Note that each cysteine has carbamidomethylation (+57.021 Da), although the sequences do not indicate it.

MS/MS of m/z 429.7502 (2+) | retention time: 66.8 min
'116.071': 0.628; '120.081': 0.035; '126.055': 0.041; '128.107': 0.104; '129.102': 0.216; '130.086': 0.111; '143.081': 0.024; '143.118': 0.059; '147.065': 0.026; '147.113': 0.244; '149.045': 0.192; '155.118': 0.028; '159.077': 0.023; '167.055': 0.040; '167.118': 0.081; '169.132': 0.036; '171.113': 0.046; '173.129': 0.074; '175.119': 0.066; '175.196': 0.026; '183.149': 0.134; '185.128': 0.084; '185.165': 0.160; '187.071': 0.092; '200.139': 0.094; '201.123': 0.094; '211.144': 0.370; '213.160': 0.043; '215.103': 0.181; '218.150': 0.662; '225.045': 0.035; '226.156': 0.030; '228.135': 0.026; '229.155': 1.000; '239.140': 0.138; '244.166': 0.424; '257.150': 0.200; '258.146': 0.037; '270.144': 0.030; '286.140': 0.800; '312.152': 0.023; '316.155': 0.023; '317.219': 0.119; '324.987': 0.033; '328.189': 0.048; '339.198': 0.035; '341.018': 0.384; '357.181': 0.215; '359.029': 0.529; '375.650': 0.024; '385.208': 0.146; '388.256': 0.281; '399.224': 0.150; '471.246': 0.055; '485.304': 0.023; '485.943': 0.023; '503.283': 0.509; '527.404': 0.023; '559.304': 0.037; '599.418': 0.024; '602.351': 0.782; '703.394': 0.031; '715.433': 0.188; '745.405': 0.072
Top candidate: (+42.01)-TLVDAVAK
Conf.: 0.99
Modified residues: acetylation on the N-terminus
Species: Homo sapiens
Observed mass: 857.486 Da
What each peak is: 229.155 = a2 | 286.140 = internal VDA | 602.351 = y6 | 218.150 = y2 | 116.071 = a1 | 503.283 = y5 | 388.256 = y4 | 147.113 = y1 | 129.102 = y1-H2O | 257.150 = b2 | 715.433 = y7 | 215.103 = internal VD | 185.165 = internal LV-CO | 399.224 = internal LVDA | 385.208 = internal VDAV | 239.140 = b2-H2O | 317.219 = y3 | 130.086 = y1-NH3 | 201.123 = y2-NH3 | 200.139 = y2-H2O | 187.071 = internal DA | 143.118 = internal AV-CO | 471.246 = b4 | 328.189 = internal LVD | 171.113 = internal AV | 213.160 = internal LV | 159.077 = internal DA-CO

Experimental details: Species of origin: Homo sapiens. Cleaved with trypsin. Method used for fragmentation: HCD.